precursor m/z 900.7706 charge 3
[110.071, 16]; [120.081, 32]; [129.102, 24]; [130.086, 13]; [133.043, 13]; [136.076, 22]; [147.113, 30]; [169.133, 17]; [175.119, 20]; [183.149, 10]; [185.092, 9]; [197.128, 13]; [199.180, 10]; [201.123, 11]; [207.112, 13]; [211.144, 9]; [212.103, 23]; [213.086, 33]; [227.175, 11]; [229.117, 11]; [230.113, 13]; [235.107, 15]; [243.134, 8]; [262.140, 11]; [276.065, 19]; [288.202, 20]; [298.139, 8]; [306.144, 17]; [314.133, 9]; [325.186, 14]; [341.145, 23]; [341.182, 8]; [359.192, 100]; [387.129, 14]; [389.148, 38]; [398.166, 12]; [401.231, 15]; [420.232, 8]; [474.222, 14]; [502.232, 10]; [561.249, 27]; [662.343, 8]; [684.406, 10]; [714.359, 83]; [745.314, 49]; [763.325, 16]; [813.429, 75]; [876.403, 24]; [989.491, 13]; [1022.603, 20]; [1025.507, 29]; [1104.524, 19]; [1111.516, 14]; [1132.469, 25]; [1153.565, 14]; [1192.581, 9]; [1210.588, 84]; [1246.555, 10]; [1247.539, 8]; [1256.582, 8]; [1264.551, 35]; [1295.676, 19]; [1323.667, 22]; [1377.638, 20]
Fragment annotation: [(129.102, "y1-H2O"), (130.086, "y1-NH3"), (133.043, "immonium C(cam)"), (147.113, "y1"), (169.133, "internal-VP-CO"), (185.092, "internal-PD-CO"), (197.128, "internal-VP"), (199.180, "internal-LL-CO"), (201.123, "b3^2+"), (213.086, "internal-PD"), (227.175, "internal-LL"), (229.117, "internal-DL"), (262.140, "y2"), (276.065, "internal-C[Carbamidomethyl]D"), (314.133, "internal-PTD"), (341.145, "internal-PDQ"), (341.182, "y3-H2O"), (359.192, "y3"), (389.148, "internal-LC[Carbamidomethyl]D"), (398.166, "internal-PDQG"), (401.231, "b3"), (474.222, "y4"), (502.232, "internal-LLC[Carbamidomethyl]D"), (561.249, "y5"), (662.343, "b12^2+"), (714.359, "b6"), (745.314, "y6-H2O"), (763.325, "y6"), (813.429, "b7"), (876.403, "y7"), (989.491, "y8"), (1025.507, "b9"), (1104.524, "y9"), (1153.565, "b10"), (1192.581, "b11-H2O"), (1210.588, "b11"), (1246.555, "y10-H2O"), (1247.539, "y10-NH3"), (1264.551, "y10"), (1295.676, "a12"), (1323.667, "b12"), (1377.638, "y11")]
Sequence: IMRPTDVPDQGLLC[Carbamidomethyl]DLLW[Oxidation]SDPDK 90%
PTMs: carbamidomethylation on C14 and oxidation on W18
Calculated monoisotopic mass: 2699.2935 Da
Order not shown by the fragments: I1-R3, P4-D6, P8-D9

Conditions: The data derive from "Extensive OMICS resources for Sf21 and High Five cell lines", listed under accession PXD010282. Species listed for the study: Spodoptera frugiperda and Trichoplusia ni. Conditions of this sample: strain: Sf21; material: cells; extract: tryptic peptides, high pH reversed-phase prefractionated; method: MaxQuant Andromeda peak list, HCD FTMS. Digestion of the proteins employed trypsin. Fragment peaks have been charge-reduced to 1+ wherever their charge could be determined.